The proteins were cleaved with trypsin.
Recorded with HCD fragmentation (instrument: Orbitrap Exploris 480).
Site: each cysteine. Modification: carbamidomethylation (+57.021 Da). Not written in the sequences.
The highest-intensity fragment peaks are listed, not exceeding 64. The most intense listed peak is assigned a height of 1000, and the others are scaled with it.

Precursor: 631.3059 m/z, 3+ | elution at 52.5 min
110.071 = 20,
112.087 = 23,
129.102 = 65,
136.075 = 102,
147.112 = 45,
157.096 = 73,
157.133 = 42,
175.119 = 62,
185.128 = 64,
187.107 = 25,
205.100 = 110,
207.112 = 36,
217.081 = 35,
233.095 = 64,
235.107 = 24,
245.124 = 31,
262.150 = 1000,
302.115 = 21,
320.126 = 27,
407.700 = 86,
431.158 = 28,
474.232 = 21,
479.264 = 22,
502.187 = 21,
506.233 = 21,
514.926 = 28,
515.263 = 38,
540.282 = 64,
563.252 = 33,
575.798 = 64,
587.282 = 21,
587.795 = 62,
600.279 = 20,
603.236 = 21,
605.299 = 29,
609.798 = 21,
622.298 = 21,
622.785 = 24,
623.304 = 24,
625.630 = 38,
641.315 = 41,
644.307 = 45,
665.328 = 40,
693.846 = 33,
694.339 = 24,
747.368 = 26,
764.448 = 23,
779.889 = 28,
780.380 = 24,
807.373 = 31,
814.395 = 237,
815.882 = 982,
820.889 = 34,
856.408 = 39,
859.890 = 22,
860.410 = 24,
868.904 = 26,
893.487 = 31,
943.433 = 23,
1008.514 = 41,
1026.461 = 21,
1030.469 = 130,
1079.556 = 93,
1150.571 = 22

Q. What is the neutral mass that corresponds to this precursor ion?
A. (m/z − 1.00728) × 3 = 1890.896 Da.

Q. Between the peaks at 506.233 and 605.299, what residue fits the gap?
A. It works out to 99.066, which fits valine (V) (residue mass 99.068).

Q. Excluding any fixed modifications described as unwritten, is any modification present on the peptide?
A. No, there is none to report.

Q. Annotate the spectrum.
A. 112.087 (immonium R-NH3) | 136.075 (immonium Y) | 175.119 (y(1)) | 207.112 (a(2)) | 235.107 (b(2)) | 245.124 (y(2)-NH3) | 262.150 (y(2)) | 302.115 (internal-WD) | 431.158 (internal-EWD) | 479.264 (b(8)++) | 506.233 (b(4)) | 514.926 (y(12)+++) | 515.263 (y(12)+++ 13C) | 563.252 (y(4)) | 605.299 (b(5)) | 625.630 (precursor-NH3+++) | 644.307 (y(10)++) | 665.328 (b(11)++) | 693.846 (y(11)++) | 807.373 (b(13)-NH3++) | 815.882 (b(13)++) | 820.889 (y(13)-NH3++) | 856.408 (y(14)-NH3++)

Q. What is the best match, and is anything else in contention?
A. YADRVPVRENEWDSR
Chance of being right: 0.99